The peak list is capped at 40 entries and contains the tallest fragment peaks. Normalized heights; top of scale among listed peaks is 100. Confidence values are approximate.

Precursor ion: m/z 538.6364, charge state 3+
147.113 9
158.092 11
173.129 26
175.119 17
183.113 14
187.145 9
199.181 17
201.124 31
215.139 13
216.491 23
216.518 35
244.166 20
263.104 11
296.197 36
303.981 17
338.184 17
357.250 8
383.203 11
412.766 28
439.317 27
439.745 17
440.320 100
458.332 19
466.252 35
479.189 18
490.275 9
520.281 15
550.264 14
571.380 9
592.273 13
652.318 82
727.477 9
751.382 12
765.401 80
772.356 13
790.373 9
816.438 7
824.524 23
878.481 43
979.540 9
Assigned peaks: 147.113 y1 | 244.166 y2 | 357.250 y3 | 412.766 y8^2+ | 571.380 y5 | 592.273 b5 | 727.477 y7 | 772.356 b7-H2O | 790.373 b7 | 824.524 y8
Peptide matches:
- IPDHEPTPGVTILPK, 99%
Mods: none
Elemental formula: C74H120N18O22
Monoisotopic mass: 1612.8825 Da
Mass error: +3.0 ppm
Bonds covered: 7 of 14
Neutral mass: 1612.887 Da
Residues the ladder does not order: I1-E5, P6-T7, G9-V10, T11-I12

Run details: The sample comes from Bos taurus. Experimental condition: material: hypothalamic arcuate nucleus. Digestion was done with trypsin. The fragmentation method was HCD, and the measurements were made on Q Exactive HF.